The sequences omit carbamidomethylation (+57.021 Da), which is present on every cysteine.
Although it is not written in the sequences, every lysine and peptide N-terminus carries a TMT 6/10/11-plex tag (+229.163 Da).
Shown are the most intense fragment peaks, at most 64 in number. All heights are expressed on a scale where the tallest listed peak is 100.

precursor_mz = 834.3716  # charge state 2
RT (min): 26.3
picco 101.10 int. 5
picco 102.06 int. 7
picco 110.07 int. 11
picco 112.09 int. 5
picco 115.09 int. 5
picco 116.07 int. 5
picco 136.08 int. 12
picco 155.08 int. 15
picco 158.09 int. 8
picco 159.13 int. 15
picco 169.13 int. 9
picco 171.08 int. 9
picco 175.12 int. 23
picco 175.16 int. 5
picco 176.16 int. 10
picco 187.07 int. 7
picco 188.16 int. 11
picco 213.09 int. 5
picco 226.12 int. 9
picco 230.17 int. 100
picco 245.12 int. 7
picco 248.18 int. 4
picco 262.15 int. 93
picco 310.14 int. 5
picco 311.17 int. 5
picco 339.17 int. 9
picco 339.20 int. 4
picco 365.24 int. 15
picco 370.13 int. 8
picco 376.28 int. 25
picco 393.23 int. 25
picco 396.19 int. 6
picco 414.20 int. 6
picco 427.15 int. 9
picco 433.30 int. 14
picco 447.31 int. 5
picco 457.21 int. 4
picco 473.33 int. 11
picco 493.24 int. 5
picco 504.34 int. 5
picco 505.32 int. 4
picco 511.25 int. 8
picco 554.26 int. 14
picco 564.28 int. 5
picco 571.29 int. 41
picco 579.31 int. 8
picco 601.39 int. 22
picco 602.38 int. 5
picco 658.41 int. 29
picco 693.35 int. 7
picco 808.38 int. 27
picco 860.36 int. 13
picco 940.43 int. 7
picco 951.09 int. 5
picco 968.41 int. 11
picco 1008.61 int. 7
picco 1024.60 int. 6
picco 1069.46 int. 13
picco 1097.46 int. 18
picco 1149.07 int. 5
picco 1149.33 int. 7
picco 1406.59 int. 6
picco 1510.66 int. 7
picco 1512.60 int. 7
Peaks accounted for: y1 +R 175.12, y2 +S 262.15, y5 +PPD 571.29, y7 +CE 860.36, b1 +Y 393.23, b2 +W 579.31, b3 +N 693.35, b4 +D 808.38, b5 +C 968.41, b6 +E 1097.46, b9 +PPD 1406.59, y1-NH3 158.09, y2-NH3 245.12, y4-NH3 457.21, y5-NH3 554.26, a1 365.24, a5 940.43, a6 1069.46, internal PD 213.09, internal PPD 310.14, immonium E 102.06, immonium R-NH3 112.09, immonium Y 136.08, cleaved tag 230.17
Putative peptide: YWNDCEPPDSR
Chance of being right: 99%
Modifications: only the fixed ones
Formula: C69[13C]4H103N18[15N]O24S
Monoisotopic mass: 1666.7249 Da
Mass error: +2.3 ppm
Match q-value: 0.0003
Protein match: Histidine-rich glycoprotein (HRG, P04196)
Position in protein: 85-95
Organism: Homo sapiens
Measured neutral mass: 1666.729 Da
Order not shown by the fragments: P7-D9

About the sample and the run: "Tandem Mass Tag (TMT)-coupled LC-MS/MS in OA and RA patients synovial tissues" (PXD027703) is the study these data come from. The sample was taken from Homo sapiens. Experimental condition: run type: fraction series; material: synovial tissue; mixed groups: rheumatoid arthritis pools and osteoarthritis pools; extract: high pH reversed-phase peptide fraction. Proteins were cut into peptides with trypsin. Recorded with HCD fragmentation (instrument: Q Exactive).